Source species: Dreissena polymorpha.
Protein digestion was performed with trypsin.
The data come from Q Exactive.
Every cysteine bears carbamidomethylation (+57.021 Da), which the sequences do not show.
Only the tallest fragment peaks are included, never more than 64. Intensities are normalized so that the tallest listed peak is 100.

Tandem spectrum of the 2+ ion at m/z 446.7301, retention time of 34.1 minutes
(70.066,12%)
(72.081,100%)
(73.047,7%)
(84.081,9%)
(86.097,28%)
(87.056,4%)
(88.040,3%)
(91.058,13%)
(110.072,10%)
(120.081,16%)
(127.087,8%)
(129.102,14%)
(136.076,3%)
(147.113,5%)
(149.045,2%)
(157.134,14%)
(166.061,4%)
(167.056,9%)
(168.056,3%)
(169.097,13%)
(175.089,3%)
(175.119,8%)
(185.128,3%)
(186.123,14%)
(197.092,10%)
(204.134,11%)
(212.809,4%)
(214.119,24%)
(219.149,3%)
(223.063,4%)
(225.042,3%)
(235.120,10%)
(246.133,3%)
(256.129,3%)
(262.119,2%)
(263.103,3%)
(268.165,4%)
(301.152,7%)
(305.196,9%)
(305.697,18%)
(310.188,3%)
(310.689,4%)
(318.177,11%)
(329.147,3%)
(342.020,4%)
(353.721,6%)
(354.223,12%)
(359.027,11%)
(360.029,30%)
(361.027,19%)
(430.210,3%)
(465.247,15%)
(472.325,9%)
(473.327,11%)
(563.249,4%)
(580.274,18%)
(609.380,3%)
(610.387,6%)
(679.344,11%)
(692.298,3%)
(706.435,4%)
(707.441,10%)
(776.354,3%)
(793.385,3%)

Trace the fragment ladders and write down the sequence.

With a charge of 2+, the precursor at m/z 446.7301 amounts to 891.446 Da as a neutral molecule.

From a start of water plus a proton (19.018), the y ions read from the C-terminal end:
y1 147.113: +128.095 = K
y2 204.134: +57.021 = G
y3 318.177: +114.043 = N
y4 465.247: +147.070 = F
y5 580.274: +115.027 = D
y6 679.344: +99.070 = V
y7 793.385: +114.041 = N
Between the last y ion and the whole peptide (MH+): 99.07 = V

Match: VNVDFNGK, calculated mass 891.445 Da.

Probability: 99%
Ions assigned:
72.081: immonium V
84.081: immonium K-NH3
87.056: immonium N
88.040: immonium D
120.081: immonium F
129.102: y1-H2O
147.113: y1
186.123: a2
197.092: b2-NH3
204.134: y2
214.119: b2
301.152: y3-NH3
318.177: y3
329.147: int. NVD
465.247: y4
563.249: y5-NH3
580.274: y5
679.344: y6
776.354: y7-NH3
793.385: y7